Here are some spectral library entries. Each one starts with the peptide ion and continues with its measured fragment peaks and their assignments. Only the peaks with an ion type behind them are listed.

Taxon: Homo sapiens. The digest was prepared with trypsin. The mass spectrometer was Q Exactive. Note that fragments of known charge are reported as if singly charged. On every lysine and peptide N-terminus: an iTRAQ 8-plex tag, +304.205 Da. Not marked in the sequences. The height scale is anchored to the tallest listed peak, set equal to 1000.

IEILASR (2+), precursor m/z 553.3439
[102.056 37] = immonium E
[158.092 44] = y1-NH3
[175.119 136] = y1
[245.125 39] = y2-NH3
[305.211 92] = whole tag
[418.296 118] = b1
[446.271 55] = y4
[547.341 85] = b2
[559.358 104] = y5
[660.427 73] = b3
[688.400 259] = y6
[1105.696 1000] = precursor
Estimated probability: 95%